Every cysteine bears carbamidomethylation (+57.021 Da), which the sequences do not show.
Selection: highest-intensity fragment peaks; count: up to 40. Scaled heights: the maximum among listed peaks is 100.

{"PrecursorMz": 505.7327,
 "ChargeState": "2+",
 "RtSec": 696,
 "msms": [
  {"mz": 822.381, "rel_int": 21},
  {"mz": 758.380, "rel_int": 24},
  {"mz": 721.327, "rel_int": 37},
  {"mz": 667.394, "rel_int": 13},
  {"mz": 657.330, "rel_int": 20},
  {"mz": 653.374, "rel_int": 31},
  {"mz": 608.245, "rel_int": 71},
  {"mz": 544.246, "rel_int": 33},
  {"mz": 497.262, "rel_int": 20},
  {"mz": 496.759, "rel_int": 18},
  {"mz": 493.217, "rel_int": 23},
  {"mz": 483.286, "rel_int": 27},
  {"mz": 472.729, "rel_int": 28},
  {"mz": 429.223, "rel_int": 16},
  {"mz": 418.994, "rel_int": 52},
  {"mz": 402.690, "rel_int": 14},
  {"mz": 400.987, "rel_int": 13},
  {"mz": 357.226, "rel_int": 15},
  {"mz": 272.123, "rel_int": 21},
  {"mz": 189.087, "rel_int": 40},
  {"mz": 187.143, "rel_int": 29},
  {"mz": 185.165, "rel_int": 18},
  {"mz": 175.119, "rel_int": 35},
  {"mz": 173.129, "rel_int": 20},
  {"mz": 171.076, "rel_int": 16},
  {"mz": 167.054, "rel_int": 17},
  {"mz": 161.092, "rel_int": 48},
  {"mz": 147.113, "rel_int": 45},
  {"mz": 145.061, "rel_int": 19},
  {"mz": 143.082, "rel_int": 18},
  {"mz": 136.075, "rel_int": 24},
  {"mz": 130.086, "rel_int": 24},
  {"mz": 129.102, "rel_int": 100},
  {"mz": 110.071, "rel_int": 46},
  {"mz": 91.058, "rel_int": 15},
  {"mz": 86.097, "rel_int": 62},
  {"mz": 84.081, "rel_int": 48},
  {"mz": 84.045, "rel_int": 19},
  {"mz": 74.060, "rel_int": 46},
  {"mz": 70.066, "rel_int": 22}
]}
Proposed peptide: TSTLDNGM(ox)R [confident]
Mods: oxidation on M8 | Chemical formula: C38H67N13O17S | Monoisotopic mass: 1009.4499 Da | Precursor mass error: +1.0 ppm | Matched intensity: 44% | Bonds covered: 5 of 8 | Taxon: Nasonia vitripennis
Peak assignments:
175.119,y1+
493.217,y4+
608.245,y5+
721.327,y6+
822.381,y7+
189.087,b2+
429.223,y4-CH4SO+
544.246,y5-CH4SO+
657.330,y6-CH4SO+
758.380,y7-CH4SO+
402.690,y7-H2O++
171.076,b2-H2O+
272.123,b3-H2O+
74.060,a1+
161.092,a2+
86.097,immonium L/I

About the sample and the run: Derived from Nasonia vitripennis. Proteins were subjected to digestion with trypsin. Analysis was carried out on Q Exactive HF.